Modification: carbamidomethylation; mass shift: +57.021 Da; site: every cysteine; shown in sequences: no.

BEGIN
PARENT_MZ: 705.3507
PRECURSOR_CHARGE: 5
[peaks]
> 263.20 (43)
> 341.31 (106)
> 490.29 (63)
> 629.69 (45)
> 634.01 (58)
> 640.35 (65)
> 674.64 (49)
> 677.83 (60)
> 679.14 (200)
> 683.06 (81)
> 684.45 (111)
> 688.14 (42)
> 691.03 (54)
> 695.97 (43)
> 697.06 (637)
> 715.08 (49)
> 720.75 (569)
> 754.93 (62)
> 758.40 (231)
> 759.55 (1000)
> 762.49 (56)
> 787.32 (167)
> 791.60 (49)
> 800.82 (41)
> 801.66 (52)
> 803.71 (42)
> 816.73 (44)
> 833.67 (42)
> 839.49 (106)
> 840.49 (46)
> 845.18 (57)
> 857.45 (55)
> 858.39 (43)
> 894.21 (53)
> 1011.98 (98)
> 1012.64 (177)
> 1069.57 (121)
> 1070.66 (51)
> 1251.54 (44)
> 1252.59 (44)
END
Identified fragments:
y18(3+)	697.06
y19(3+)	720.75
y20(3+)	758.40
y22(3+)	839.49
y26(3+)	1011.98
b2	263.20
b4	490.29
b10	1251.54
b11(2+)	683.06
b10 iso1	1252.59
Possible identities: {"YVVQPEEYDQLAGIQALIHLEHYNANTHTR": 0.90}
Error: -4.4 ppm | Explained intensity: 39% | Backbone bonds with an ion: 6 of 29 | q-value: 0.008 | Taxon: Magallana gigas | Order not shown by the fragments: Y1-V2, V3-Q4, P5-Y8, D9-Q10, G13-R30

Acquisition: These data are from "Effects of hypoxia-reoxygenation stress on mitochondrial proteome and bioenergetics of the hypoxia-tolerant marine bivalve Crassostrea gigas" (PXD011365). Taxonomy: Magallana gigas. Sample conditions: material: gill mitochondria; extract: phosphoprotein-enriched mitochondrial proteins. For digestion, trypsin was used. Fragment m/z values are accurate only to about 0.5.